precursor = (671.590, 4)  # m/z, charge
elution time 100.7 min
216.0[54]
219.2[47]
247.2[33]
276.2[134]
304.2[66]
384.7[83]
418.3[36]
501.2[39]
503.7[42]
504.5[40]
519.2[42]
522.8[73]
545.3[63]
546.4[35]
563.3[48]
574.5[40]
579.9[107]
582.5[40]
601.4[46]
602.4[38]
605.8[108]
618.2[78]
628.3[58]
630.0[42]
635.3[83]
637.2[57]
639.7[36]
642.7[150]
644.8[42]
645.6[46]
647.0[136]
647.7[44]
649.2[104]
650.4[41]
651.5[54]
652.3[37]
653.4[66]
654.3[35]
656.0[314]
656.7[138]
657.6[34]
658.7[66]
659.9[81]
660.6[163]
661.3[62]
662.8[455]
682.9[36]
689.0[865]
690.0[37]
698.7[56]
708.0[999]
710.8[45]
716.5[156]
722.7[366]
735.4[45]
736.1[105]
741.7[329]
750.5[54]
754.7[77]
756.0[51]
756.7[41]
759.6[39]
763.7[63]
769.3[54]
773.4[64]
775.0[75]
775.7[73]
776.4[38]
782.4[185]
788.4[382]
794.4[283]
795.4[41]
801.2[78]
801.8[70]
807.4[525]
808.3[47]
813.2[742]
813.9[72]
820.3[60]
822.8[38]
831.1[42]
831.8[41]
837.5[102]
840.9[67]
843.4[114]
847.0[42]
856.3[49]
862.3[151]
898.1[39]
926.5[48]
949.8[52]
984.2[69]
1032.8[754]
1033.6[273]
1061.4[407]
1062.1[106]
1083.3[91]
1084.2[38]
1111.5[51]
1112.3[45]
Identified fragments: {"y5+": 582.5, "y7++ +VS": 384.7, "y15+++": 579.9, "y17+++ +DD": 656.7, "y18++ +P": 1032.8, "y18+++": 689.0, "y19++ +T": 1083.3, "y19+++": 722.7, "y21+++ +NT": 794.4, "y22+++ +F": 843.4, "b2+ +(cam)-VF": 304.2, "b3+ +N": 418.3, "b4+ +T": 519.2, "a2+": 276.2}
Peptide: (cam)-VFNTTPDDLDLHVIYDVSHNIAK (very low, 30%); alternatively VFNTTPDDLD(cam)LHVIYDVSHNIAK (very low, 20%); alternatively VFNTTPD(cam)DLDLHVIYDVSHNIAK (very low, 10%); alternatively something else (low, 40%)
The peaks do not settle the modification site.

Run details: The analysed material came from Rattus norvegicus. NP-40 lysates immunoprecipitated with anti-beta-catenin or rabbit serum on agarose beads, ammonium hydroxide elution, DTT/iodoacetamide, trypsin digestion; nanoLC C18 60 min gradient, Orbitrap Elite, CID MS/MS in ion trap. The sample: strain: A10 (ATCC CRL-1476); material: aortic vascular smooth muscle cells; medium: high glucose DMEM with 10% fetal bovine serum; treatment: rabbit serum control pull-down; extract: immunoprecipitate eluate. Digestion enzyme: trypsin. Peptides were fragmented with CID and the spectra were recorded on LTQ Orbitrap Elite. Low-resolution MS/MS; allow 0.5 m/z on fragment masses.